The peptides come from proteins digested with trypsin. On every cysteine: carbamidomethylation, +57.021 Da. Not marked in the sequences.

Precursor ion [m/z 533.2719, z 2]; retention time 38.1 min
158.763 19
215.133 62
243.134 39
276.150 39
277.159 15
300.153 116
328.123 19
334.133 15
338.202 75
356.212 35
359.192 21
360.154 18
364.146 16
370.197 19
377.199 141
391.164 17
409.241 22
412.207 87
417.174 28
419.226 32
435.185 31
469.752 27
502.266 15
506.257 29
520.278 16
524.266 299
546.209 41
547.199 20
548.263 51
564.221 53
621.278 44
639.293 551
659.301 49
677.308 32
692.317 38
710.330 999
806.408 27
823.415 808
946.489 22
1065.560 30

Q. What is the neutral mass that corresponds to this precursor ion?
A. In daltons, 1064.529, from (m/z − 1.00728) × 2.

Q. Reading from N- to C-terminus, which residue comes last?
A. It is lysine (K).

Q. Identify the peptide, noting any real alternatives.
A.
1. EILADFTEK (confidence 99%)

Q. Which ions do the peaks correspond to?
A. 215.133: a2 | 243.134: b2 | 276.150: y2 | 300.153: LAD internal | 338.202: b3-H2O | 356.212: b3 | 359.192: y3-H2O | 364.146: DFT internal | 377.199: y3 | 409.241: b4-H2O | 412.207: y7++ | 435.185: ADFT internal | 506.257: y4-H2O | 524.266: y4 | 621.278: y5-H2O | 639.293: y5 | 692.317: y6-H2O | 710.330: y6 | 806.408: y7-NH3 | 823.415: y7